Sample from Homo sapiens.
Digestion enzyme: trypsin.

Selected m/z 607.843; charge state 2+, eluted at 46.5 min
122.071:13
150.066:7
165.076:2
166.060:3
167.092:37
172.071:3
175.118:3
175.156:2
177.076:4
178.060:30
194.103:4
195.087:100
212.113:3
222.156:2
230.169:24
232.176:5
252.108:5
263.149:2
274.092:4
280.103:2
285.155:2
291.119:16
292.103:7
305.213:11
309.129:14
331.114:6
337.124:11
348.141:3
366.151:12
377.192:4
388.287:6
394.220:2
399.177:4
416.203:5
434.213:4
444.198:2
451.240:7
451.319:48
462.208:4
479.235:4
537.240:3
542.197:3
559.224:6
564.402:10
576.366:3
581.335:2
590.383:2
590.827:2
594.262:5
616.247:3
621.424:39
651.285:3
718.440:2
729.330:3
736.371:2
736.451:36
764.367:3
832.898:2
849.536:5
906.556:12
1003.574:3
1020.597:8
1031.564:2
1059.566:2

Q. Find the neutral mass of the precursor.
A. Neutral mass = 2 × (m/z − 1.00728) = 1213.671 Da.

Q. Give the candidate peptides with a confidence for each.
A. GHNGLDGLK[+304.2071], probability 0.99

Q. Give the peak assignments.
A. a2 = 167.092; internal NG = 172.071; b2-H2O = 177.076; b2 = 195.087; internal HN = 252.108; internal NGL = 285.155; b3-H2O = 291.119; b3-NH3 = 292.103; whole tag = 305.213; b3 = 309.129; b4-H2O = 348.141; b4 = 366.151; a5 = 451.240; y1 = 451.319; b5-NH3 = 462.208; b5 = 479.235; y2 = 564.402; b6 = 594.262; y3 = 621.424; b7 = 651.285; y4-H2O = 718.440; a8 = 736.371; y4 = 736.451; b8 = 764.367; y5 = 849.536; y6 = 906.556; y7-NH3 = 1003.574; y7 = 1020.597